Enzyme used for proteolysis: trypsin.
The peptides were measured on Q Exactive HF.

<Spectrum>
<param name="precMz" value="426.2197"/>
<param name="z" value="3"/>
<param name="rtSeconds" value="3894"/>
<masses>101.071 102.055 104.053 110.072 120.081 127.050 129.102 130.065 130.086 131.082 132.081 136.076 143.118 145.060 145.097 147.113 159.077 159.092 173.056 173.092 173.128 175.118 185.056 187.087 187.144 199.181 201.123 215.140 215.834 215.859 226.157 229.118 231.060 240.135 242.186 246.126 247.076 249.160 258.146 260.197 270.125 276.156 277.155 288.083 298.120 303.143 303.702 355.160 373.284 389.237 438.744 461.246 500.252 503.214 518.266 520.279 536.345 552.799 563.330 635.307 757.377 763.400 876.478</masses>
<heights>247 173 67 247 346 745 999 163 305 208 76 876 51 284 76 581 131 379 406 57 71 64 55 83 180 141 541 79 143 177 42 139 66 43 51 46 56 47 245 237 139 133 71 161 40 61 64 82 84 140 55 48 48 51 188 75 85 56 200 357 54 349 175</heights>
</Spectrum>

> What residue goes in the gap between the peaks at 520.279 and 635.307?
The residue matching the gap of 115.028 is aspartate (D), residue mass 115.027.

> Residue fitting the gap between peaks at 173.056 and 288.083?
The interval measures 115.027 and matches aspartate (D), residue mass 115.027.

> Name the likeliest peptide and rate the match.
{"GDDILKDMIEK": 0.99}

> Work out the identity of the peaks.
* 102.055 = imm(E)
* 104.053 = imm(M)
* 129.102 = y1-H2O+
* 130.086 = y1-NH3+
* 145.060 = a2+
* 147.113 = y1+
* 173.056 = b2+
* 258.146 = y2-H2O+
* 276.156 = y2+
* 288.083 = b3+
* 389.237 = y3+
* 438.744 = y7++
* 520.279 = y4+
* 552.799 = y9++
* 635.307 = y5+
* 757.377 = b7+
* 763.400 = y6+
* 876.478 = y7+

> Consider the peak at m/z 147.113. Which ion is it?
The ion observed at m/z 147.113 is y1+. It represents the last residue (K), charge 1+.

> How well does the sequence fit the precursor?
Calc. m/z 426.2200, error -0.6 ppm.

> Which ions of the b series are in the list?
b2, b3 and b7.